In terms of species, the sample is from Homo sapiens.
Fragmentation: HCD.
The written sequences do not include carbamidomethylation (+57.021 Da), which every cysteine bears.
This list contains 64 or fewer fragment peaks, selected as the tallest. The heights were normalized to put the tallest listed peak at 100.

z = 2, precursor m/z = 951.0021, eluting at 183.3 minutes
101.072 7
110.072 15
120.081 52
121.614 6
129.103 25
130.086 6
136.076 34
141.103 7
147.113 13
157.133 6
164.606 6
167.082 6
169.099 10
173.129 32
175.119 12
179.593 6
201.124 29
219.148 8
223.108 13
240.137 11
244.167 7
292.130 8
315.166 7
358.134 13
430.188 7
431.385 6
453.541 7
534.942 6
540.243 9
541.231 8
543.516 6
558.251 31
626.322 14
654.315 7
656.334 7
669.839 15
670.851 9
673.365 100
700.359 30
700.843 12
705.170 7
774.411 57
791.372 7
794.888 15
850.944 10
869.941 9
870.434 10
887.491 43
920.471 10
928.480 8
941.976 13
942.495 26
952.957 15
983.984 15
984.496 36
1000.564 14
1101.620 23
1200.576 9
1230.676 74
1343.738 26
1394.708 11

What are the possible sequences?
SLNN[Deamidated]QIETLLTPEGSRK 0.85; else SLNNQ[Deamidated]IETLLTPEGSRK 0.10; else SLN[Deamidated]NQIETLLTPEGSRK 0.05

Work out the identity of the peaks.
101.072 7 Imm-Q
110.072 15 ?
120.081 52 ?
121.614 6 ?
129.103 25 y1-18
130.086 6 y1-17
136.076 34 ?
141.103 7 ?
147.113 13 y1
157.133 6 ?
164.606 6 ?
167.082 6 ?
169.099 10 ?
173.129 32 a2
175.119 12 ?
179.593 6 ?
201.124 29 b2
219.148 8 ?
223.108 13 ?
240.137 11 ?
244.167 7 ?
292.130 8 ?
315.166 7 b3
358.134 13 int NN[Deamidated]Q
430.188 7 b4
431.385 6 ?
453.541 7 ?
534.942 6 ?
540.243 9 b5-18
541.231 8 b5-17
543.516 6 ?
558.251 31 b5
626.322 14 ?
654.315 7 b6-17
656.334 7 y6-17
669.839 15 ?
670.851 9 ?
673.365 100 y6
700.359 30 ?
700.843 12 ?
705.170 7 ?
774.411 57 y7
791.372 7 ?
794.888 15 ?
850.944 10 y15^2+
869.941 9 ?
870.434 10 ?
887.491 43 y8
920.471 10 ?
928.480 8 ?
941.976 13 ?
942.495 26 parent-17^2+
952.957 15 ?
983.984 15 ?
984.496 36 ?
1000.564 14 y9
1101.620 23 y10
1200.576 9 ?
1230.676 74 y11
1343.738 26 y12
1394.708 11 ?